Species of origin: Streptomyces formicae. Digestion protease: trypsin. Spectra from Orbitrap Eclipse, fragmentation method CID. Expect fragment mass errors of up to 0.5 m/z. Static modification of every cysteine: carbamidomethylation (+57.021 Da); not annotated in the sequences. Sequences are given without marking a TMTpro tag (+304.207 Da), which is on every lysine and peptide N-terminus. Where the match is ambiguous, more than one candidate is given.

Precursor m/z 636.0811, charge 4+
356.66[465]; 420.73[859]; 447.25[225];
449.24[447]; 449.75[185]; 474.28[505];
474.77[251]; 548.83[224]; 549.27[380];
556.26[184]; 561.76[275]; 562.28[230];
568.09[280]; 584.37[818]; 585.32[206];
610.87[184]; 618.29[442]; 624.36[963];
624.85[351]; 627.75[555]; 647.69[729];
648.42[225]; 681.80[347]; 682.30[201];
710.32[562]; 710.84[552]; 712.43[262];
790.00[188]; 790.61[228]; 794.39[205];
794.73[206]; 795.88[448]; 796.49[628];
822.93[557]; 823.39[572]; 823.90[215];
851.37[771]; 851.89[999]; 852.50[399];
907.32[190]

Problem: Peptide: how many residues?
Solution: 20 residues long.

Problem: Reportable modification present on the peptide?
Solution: No, none to report.

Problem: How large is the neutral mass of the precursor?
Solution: 2540.295 Da [(m/z − 1.00728) × 4].

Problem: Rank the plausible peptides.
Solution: AAHQQGPQGDGGGEGGERPK
Posterior probability: 99%

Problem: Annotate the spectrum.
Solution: 851.89 (y15 2+) | 624.36 (y10 2+) | 420.73 (b5 2+) | 584.37 (b3) | 647.69 (b10 2+) | 710.32 (y12 2+) | 822.93 (y14 2+) | 474.28 (y12 3+ or y6 2+) | 356.66 (b4 2+) | 549.27 (y14 3+) | 681.80 (y11 2+) | 561.76 (b8 2+) | 712.43 (b4) | 447.25 (b2) | 585.32 (b3 isotope) | 610.87 (y16 3+) | 556.26 (a3)

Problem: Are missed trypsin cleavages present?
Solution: Zero missed sites.

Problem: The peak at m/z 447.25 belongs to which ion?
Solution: Ion: b2. m/z: 447.25. Corresponds to the first 2 residues (AA), charge 1+.